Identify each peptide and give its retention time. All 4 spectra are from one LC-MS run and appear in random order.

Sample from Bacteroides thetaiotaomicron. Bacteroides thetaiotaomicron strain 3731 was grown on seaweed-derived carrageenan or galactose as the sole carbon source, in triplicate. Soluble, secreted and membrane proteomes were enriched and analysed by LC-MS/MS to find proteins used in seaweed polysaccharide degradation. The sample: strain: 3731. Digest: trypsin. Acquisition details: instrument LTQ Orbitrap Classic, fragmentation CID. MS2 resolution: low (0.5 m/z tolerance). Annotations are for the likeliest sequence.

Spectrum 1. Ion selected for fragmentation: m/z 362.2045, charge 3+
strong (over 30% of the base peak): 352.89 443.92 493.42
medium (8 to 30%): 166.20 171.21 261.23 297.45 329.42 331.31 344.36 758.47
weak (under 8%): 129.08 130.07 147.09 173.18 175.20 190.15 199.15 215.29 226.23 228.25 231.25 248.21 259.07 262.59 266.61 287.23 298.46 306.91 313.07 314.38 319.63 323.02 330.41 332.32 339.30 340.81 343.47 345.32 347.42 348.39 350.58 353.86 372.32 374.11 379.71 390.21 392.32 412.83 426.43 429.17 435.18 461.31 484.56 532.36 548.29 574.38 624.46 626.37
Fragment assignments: [(147.09, "y1"), (261.23, "y2"), (390.21, "y3"), (461.31, "y4"), (231.25, "y4++"), (532.36, "y5"), (331.31, "y6++"), (758.47, "y7"), (379.71, "y7++"), (443.92, "y8++"), (493.42, "y9++"), (329.42, "y9+++"), (199.15, "b2"), (624.46, "b6"), (348.39, "b7++"), (412.83, "b8++"), (171.21, "a2")]
Best hit: VVKPEAAENK
Certainty: very high, 99%
tR = 7.6 min

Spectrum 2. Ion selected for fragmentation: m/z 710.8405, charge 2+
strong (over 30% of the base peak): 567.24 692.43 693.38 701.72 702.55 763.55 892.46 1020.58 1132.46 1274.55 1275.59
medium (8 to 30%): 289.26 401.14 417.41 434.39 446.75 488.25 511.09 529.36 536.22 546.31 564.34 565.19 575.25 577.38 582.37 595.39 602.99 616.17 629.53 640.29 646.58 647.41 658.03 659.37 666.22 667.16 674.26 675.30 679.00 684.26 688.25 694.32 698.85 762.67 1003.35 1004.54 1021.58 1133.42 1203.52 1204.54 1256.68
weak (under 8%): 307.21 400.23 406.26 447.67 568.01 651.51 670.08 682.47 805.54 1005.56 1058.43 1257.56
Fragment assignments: [(289.26, "y3"), (417.41, "y4"), (488.25, "y5"), (616.17, "y6"), (763.55, "y7"), (892.46, "y8"), (446.75, "y8++"), (1020.58, "y9"), (567.24, "y10++"), (602.99, "y11++"), (401.14, "b4"), (529.36, "b5"), (805.54, "b7"), (1004.54, "b9"), (1132.46, "b10"), (1203.52, "b11"), (1274.55, "b12"), (400.23, "y4-NH3"), (640.29, "b6-H2O"), (1256.68, "b12-H2O"), (511.09, "y9++ or b5-H2O"), (701.72, "precursor-H2O++"), (1005.56, "b9 13C"), (1021.58, "y9 13C"), (1133.42, "b10 13C"), (1275.59, "b12 13C")]
Best hit: DTALQEM(+15.99)QAQAAK
Certainty: very high, 99%
tR = 21.7 min

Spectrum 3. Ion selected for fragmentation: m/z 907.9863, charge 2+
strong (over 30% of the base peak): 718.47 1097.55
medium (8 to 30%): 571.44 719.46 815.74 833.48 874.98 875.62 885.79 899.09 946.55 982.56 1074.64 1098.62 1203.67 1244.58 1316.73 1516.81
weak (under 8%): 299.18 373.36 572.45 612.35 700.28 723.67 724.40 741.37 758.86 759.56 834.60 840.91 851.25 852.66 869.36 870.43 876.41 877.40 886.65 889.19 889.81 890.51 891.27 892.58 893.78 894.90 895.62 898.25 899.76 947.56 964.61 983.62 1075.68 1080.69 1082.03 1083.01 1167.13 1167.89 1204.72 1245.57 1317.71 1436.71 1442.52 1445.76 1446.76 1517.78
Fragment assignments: [(373.36, "y3"), (571.44, "y5"), (718.47, "y6"), (833.48, "y7"), (946.55, "y8"), (1074.64, "y9"), (1203.67, "y10"), (1316.73, "y11"), (1445.76, "y12"), (1516.81, "y13"), (815.74, "y14++"), (299.18, "b3"), (612.35, "b6"), (741.37, "b7"), (869.36, "b8"), (982.56, "b9"), (1097.55, "b10"), (1244.58, "b11"), (724.40, "b7-NH3"), (964.61, "b9-H2O"), (1080.69, "b10-NH3"), (899.09, "precursor-H2O++"), (572.45, "y5 13C"), (719.46, "y6 13C"), (834.60, "y7 13C"), (947.56, "y8 13C"), (983.62, "b9 13C"), (1075.68, "y9 13C"), (1098.62, "b10 13C"), (1204.72, "y10 13C"), (1245.57, "b11 13C"), (1317.71, "y11 13C"), (1446.76, "y12 13C"), (1517.78, "y13 13C")]
Best hit: NAIAELEKLDFPTPTR
Certainty: very high, 99%
tR = 69.8 min

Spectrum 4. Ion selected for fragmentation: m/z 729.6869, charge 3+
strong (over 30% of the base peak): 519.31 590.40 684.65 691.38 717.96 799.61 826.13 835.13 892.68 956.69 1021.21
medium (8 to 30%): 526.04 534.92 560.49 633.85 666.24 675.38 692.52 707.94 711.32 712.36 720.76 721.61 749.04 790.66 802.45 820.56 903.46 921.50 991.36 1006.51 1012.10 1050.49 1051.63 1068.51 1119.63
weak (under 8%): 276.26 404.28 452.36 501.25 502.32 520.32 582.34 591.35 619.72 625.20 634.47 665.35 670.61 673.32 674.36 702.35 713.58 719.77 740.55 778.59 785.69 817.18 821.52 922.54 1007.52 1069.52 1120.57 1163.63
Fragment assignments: [(276.26, "y2"), (404.28, "y3"), (519.31, "y4"), (590.40, "y5"), (691.38, "y6"), (921.50, "y8"), (1068.51, "y9"), (534.92, "y9++"), (670.61, "y12++"), (1006.51, "b9"), (1119.63, "b10"), (560.49, "b10++"), (633.85, "b11++"), (684.65, "b12++"), (749.04, "b13++"), (799.61, "b14++"), (835.13, "b15++"), (892.68, "b16++"), (956.69, "b17++"), (1021.21, "b18++"), (501.25, "y4-H2O"), (673.32, "y6-H2O"), (802.45, "y7-H2O"), (903.46, "y8-H2O"), (1050.49, "y9-H2O"), (526.04, "y9-H2O++"), (1163.63, "y10-H2O"), (582.34, "y10-H2O++"), (717.96, "y13-H2O++"), (675.38, "b12-H2O++"), (826.13, "b15-H2O++"), (1012.10, "b18-H2O++"), (790.66, "b14-H2O++ or y14++"), (820.56, "y7 or a7"), (520.32, "y4 13C"), (692.52, "y6 13C"), (922.54, "y8 13C"), (1007.52, "b9 13C"), (1051.63, "y9-H2O 13C"), (1069.52, "y9 13C"), (1120.57, "b10 13C")]
Best hit: KEGYEQISAIFTETADQEK
Certainty: very high, 99%
tR = 65.5 min